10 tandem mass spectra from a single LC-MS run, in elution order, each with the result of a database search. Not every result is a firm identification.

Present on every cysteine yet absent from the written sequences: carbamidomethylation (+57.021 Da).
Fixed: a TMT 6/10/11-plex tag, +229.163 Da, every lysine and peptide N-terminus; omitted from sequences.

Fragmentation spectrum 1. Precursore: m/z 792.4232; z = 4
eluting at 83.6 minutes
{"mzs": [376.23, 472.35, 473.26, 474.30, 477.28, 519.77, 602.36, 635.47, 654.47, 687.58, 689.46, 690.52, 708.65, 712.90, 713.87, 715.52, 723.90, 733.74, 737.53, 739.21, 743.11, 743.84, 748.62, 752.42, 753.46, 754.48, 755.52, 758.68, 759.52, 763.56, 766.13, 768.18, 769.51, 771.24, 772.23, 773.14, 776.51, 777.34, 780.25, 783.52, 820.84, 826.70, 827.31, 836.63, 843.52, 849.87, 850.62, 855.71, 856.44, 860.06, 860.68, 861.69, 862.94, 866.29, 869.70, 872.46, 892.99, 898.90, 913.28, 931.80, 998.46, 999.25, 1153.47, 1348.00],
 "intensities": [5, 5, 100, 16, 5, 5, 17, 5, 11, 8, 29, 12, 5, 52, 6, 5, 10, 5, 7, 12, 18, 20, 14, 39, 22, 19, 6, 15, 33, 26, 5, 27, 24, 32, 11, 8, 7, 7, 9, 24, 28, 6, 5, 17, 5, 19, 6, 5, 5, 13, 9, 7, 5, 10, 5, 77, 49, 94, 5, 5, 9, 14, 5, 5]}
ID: HSNLKPAPTVPAAPSS[Phospho]PDATSEPK
Confidence: fair, 75%
Next best: HSNLKPAPTVPAAPS[Phospho]SPDATSEPK, speculative, 15%; HSNLKPAPTVPAAPSSPDAT[Phospho]SEPK, speculative, 5%
Peaks accounted for for the first candidate: 376.23 y1+ +K, 473.26 y2+ +P, 602.36 y3+ +E, 689.46 y4+ +S, 712.90 y11++, 748.62 y12++ +A, 519.77 b5++, 752.42 b10++, 836.63 b12++ +PA, 872.46 b13++ +A, 769.51 b18+++, 843.52 y6-H2O+, 998.46 b16-H3PO4++, 866.29 b22-H3PO4+++, 898.90 b22+++ or b23-H3PO4+++, 768.18 p-H3PO4++++, 474.30 y2+ isotope, 690.52 y4+ isotope

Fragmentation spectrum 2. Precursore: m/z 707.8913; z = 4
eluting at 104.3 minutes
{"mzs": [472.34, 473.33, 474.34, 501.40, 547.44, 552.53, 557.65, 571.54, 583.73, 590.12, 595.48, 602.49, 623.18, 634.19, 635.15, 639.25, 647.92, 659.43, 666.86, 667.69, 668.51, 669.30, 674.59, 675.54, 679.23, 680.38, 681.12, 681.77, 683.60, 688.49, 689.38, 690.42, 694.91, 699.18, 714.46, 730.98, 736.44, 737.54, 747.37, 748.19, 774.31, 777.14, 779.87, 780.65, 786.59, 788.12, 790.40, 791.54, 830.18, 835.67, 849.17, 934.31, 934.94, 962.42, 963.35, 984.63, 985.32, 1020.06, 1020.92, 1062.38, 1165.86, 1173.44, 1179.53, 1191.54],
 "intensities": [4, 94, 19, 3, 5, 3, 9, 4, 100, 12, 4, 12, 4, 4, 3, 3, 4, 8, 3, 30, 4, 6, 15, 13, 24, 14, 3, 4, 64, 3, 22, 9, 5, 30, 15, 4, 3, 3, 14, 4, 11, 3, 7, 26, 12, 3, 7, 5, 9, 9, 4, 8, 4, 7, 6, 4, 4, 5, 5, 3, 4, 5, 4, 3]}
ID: LKPAPTVPAAPSS[Phospho]PDATSEPK
Confidence: fair, 70%
Next best: LKPAPTVPAAPS[Phospho]SPDATSEPK, speculative, 10%
Peaks accounted for for the first candidate: 473.33 y2+ +PK, 602.49 y3+ +E, 689.38 y4+ +S, 790.40 y5+ +T, 1165.86 b7+, 583.73 b7++, 667.69 b9++ +PA, 984.63 b15++, 1020.06 b16++ +A, 699.18 y12-H3PO4++, 780.65 b3-NH3+, 683.60 p-H3PO4++++, 474.34 y2+ isotope, 690.42 y4+ isotope, 791.54 y5+ isotope

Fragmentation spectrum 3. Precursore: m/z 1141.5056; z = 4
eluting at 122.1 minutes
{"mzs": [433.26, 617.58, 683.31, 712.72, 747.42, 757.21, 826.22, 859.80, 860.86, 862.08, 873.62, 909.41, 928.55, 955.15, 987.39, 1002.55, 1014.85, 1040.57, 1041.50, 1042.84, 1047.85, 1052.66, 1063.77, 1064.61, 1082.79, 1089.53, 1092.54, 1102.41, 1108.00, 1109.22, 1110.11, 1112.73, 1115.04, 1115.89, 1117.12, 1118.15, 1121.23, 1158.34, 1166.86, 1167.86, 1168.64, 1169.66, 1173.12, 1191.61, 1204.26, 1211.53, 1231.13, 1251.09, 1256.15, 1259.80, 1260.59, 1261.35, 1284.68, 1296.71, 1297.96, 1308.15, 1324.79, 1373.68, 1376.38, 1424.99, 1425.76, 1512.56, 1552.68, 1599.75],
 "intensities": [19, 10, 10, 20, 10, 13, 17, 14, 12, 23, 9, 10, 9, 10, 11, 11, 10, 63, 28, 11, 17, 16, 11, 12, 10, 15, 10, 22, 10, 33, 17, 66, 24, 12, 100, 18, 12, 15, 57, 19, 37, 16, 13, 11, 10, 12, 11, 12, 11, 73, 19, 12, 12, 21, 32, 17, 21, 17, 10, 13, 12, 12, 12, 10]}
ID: FTGYQTIQQQSSSETEGEGGNTADASS[Phospho]EEEGDRVEDGK at M+1
Confidence: tentative, 45%
Next best: FTGYQTIQQQSSSETEGEGGNTADAS[Phospho]SEEEGDRVEDGK at M+1, tentative, 40%
Peaks accounted for for the first candidate: 433.26 y2+ +GK, 873.62 y13++, 1052.66 y17++, 1166.86 y20++ +GGN, 1231.13 y21++ +E, 1259.80 y22++ +G, 1040.57 b7+, 1168.64 b8+ +Q, 1296.71 b9+ +Q, 1173.12 b20++, 1373.68 b24++, 1117.12 p-H3PO4++++, 1041.50 b7+ isotope, 1169.66 b8+ isotope

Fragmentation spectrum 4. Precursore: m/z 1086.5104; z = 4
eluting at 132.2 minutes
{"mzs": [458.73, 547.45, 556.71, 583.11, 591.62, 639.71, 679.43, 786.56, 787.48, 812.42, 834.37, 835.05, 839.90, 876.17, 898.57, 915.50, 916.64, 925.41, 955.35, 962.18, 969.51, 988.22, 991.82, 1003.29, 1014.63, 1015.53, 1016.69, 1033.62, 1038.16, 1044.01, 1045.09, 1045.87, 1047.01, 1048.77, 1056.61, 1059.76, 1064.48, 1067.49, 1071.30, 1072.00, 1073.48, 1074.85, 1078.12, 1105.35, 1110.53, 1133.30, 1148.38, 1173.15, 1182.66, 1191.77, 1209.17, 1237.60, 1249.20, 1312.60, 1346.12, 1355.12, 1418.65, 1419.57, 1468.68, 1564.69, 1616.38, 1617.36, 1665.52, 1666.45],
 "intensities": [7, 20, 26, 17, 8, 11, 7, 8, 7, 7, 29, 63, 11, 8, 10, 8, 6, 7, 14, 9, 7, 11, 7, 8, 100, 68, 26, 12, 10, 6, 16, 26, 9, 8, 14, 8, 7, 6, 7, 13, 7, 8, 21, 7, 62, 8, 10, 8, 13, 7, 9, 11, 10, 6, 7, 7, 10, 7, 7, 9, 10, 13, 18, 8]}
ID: TVSETPAVPPVS[Phospho]EDEDDDDDAT[Phospho]PPPVIAPRPEHTK at M+1
Confidence: fair, 75%
Peaks accounted for: 547.45 y7++, 583.11 y8++ +A, 639.71 y9++ +I, 1133.30 y18++, 1312.60 y21++ +EDD, 1078.12 y26+++, 1110.53 y27+++ +P, 915.50 b7+, 1014.63 b8+ +V, 1105.35 b19-H3PO4++, 1616.38 y26++ or b28-H2O++, 1015.53 b8+ isotope

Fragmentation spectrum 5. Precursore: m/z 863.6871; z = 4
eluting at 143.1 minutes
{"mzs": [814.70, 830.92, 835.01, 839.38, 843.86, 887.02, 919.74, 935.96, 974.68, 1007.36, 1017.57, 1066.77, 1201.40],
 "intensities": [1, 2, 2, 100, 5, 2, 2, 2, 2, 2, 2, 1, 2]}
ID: no peptide assigned

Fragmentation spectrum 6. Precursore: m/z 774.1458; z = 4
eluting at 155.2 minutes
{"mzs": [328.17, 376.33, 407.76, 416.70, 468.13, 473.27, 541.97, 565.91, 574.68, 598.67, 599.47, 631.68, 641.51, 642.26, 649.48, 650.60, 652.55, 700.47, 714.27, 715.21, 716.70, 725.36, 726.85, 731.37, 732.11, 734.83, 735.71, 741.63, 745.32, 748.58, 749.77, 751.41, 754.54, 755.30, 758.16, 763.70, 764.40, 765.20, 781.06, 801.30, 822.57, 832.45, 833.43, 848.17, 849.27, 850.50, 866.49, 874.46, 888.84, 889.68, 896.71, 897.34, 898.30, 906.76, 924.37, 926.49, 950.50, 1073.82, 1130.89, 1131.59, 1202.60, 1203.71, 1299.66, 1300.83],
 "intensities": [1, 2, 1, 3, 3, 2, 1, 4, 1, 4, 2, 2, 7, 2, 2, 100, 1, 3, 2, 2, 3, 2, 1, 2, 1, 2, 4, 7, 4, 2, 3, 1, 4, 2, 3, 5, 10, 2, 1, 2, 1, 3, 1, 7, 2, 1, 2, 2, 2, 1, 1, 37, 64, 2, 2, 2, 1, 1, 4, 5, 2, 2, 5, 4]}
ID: LTRESGT[Phospho]DFPIPAVPPGTDPETEK at M+1
Confidence: tentative, 50%
Next best: LTRES[Phospho]GTDFPIPAVPPGTDPETEK at M+1, speculative, 30%; LT[Phospho]RESGTDFPIPAVPPGTDPETEK at M+1, speculative, 10%
Peaks accounted for for the first candidate: 832.45 y5+, 416.70 y5++, 650.60 y10++, 715.21 b11-H3PO4++, 897.34 b14++ or b15-H3PO4++, 833.43 y5+ isotope

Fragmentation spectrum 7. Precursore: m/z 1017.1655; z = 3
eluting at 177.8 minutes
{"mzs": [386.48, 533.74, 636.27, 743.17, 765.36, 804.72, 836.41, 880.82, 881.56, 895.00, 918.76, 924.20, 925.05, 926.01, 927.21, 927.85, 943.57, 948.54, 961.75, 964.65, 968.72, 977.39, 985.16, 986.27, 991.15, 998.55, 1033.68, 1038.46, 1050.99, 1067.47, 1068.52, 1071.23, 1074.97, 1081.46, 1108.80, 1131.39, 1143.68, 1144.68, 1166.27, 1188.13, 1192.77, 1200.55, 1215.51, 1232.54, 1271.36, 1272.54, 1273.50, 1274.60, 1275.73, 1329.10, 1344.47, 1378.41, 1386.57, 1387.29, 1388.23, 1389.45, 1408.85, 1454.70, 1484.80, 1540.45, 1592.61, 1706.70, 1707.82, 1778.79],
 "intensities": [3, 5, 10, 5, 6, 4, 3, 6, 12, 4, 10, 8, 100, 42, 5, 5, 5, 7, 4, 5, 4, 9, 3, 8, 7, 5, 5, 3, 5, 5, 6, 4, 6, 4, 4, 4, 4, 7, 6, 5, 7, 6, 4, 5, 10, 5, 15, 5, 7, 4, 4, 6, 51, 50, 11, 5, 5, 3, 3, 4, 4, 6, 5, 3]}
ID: GDVMS[Phospho]TACGTPGYVAPEVLAQKPY
Confidence: speculative, 20%
Next best: GDVMST[Phospho]ACGTPGYVAPEVLAQKPY, speculative, 15%; GDVMSTACGT[Phospho]PGYVAPEVLAQKPY, speculative, 10%; RMDSLEET[Phospho]LQELETTLSEMGAK, speculative, 10%
Peaks accounted for for the first candidate: 636.27 y3+ +KPY, 948.54 y6+ +LAQ, 1273.50 y9+ +PEV, 1131.39 b8+, 1143.68 b20++, 1271.36 b10-H2O+, 1386.57 b11+ or b22++, 1272.54 b10-H2O+ isotope, 1274.60 y9+ isotope

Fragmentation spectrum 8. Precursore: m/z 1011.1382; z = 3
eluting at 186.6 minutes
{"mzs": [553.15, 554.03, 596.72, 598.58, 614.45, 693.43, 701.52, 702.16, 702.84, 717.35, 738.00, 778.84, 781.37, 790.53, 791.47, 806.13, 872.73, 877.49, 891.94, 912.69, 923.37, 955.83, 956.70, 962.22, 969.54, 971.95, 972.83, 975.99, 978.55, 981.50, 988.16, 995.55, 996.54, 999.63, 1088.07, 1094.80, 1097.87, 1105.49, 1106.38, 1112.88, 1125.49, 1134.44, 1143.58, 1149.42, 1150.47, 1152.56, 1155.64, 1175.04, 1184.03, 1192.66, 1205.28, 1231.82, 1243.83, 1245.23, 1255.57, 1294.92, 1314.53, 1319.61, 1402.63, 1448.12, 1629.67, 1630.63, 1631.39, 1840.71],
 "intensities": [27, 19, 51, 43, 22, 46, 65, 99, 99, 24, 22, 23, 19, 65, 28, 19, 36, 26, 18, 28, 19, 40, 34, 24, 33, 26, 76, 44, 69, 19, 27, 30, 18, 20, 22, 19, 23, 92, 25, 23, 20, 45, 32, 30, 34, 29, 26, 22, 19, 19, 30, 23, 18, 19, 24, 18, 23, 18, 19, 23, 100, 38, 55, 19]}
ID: YAYFN[Deamidated]GCSS[Phospho]PTAPLSPMSPPGYK
Confidence: fair, 75%
Peaks accounted for: 693.43 y4+, 790.53 y5+ +P, 877.49 y6+ +S, 1105.49 y8+ +PM, 1192.66 y9+ +S, 1402.63 y11+ +PL, 702.16 y11++, 1629.67 b12+, 1319.61 b22-H2O++, 978.55 p-H3PO4+++, 791.47 y5+ isotope, 1106.38 y8+ isotope, 1630.63 b12+ isotope

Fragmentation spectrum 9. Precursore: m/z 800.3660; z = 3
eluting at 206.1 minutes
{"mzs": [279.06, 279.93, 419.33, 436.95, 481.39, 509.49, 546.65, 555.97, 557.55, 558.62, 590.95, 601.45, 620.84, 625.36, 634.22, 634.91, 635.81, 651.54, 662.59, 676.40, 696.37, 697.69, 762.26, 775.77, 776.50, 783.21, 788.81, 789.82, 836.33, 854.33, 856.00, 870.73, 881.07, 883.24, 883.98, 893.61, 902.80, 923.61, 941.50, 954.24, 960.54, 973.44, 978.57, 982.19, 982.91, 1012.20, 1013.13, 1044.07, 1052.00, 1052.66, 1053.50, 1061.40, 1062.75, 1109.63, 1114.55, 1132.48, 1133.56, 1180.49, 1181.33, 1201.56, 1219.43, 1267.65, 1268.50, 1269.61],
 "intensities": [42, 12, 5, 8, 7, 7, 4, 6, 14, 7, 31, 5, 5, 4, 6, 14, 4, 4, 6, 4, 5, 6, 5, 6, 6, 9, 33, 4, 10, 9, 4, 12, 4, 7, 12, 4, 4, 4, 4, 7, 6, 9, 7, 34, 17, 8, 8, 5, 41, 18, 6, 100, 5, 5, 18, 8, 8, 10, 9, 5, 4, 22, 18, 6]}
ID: LADFGSASMASPANS[Phospho]FVGTPY
Confidence: fair, 80%
Next best: LADFGSASMASPANSFVGT[Phospho]PY, speculative, 5%
Peaks accounted for for the first candidate: 279.06 y2+ +PY, 436.95 y4+ +GT, 1132.48 y10+, 1219.43 y11+ +S, 676.40 b4+, 978.57 b8+, 1180.49 b10+ +MA, 590.95 b10++, 1267.65 b11+ +S, 634.22 b11++, 982.19 b17++, 1061.40 b19++ +GT, 1012.20 b19-H3PO4++, 1052.00 b19-H2O++, 1181.33 b10+ isotope, 1268.50 b11+ isotope

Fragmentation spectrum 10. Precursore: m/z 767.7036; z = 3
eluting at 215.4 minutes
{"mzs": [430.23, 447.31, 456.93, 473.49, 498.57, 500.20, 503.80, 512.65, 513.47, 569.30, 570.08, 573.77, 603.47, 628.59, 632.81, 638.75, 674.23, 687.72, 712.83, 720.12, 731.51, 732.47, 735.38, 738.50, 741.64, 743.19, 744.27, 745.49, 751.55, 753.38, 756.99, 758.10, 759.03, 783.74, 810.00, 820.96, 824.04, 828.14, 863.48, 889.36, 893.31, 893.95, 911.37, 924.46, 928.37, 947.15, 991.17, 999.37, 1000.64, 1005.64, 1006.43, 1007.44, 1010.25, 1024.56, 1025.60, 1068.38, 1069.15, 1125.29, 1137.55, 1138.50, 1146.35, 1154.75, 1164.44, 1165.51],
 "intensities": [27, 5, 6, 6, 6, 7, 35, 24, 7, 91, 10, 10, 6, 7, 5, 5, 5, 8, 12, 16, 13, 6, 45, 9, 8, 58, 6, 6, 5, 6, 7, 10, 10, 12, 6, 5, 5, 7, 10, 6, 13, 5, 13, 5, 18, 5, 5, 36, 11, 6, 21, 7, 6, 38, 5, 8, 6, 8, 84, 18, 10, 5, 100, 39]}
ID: LGGS[Phospho]AESLIPGFQPTQGDAF
Confidence: good, 85%
Next best: LGGSAES[Phospho]LIPGFQPTQGDAF, speculative, 5%
Mods: phosphorylation on S4
Precursor mass error: -1.7 ppm
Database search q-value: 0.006
Peaks accounted for for the first candidate: 863.48 y8+, 1164.44 y11+ +PGF, 911.37 b7+, 1024.56 b8+ +L, 1137.55 b9+ +I, 720.12 b12++ +PGF, 947.15 b16++, 1068.38 b19++ +GDA, 893.31 b7-H2O+, 1006.43 b8-H2O+, 569.30 b10-H3PO4++ or b9++, 783.74 b14-H3PO4++ or b13++, 1007.44 b8-H2O+ isotope, 1025.60 b8+ isotope, 1138.50 b9+ isotope, 1165.51 y11+ isotope

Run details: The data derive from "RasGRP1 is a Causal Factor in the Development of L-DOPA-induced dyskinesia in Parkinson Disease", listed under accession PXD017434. Organism(s): Mus musculus. Sample details: material: striatum; treatment: L-DOPA; extract: phosphopeptide enrichment (Fe-NTA). The proteins were cleaved with trypsin. Run on Orbitrap Fusion, fragmented with CID. MS2 resolution: low (0.5 m/z tolerance).